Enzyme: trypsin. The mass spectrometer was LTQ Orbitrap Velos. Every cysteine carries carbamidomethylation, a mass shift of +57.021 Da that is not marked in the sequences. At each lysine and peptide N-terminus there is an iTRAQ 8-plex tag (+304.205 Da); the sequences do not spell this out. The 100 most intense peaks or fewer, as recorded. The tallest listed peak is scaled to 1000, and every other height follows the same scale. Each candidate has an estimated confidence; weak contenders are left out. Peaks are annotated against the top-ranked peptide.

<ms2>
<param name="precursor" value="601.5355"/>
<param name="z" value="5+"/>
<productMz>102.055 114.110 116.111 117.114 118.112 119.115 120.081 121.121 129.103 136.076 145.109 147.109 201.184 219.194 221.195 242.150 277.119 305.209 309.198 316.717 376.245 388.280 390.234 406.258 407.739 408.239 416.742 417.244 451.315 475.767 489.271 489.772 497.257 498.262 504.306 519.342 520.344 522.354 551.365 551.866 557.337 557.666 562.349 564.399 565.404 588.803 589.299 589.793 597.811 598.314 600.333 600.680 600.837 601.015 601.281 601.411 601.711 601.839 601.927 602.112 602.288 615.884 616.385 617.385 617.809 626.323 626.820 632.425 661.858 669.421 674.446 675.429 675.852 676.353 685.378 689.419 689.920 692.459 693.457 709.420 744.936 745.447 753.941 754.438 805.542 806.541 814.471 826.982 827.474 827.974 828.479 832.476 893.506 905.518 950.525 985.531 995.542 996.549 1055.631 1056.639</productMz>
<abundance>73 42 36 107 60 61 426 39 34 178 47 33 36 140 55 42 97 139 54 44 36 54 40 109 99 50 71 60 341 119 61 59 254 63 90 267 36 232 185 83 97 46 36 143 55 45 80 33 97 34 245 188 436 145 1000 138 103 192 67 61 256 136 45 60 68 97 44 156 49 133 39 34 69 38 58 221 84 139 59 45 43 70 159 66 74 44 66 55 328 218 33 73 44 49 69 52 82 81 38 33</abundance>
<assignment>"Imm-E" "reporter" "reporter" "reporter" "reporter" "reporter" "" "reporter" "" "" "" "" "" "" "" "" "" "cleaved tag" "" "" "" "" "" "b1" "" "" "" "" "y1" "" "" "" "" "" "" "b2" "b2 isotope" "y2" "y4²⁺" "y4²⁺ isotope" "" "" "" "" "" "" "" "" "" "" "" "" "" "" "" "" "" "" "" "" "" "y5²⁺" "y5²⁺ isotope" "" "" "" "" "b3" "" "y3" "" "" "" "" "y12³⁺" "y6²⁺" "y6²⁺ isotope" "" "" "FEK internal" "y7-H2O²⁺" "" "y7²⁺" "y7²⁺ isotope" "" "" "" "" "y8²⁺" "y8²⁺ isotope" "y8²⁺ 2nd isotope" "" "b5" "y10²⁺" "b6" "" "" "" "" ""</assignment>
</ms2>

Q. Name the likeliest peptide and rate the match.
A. TIIM[Oxidation]NGPM[Oxidation]GVFEFEKFAK (confidence 0.99)

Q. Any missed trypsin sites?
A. 1, namely after K15.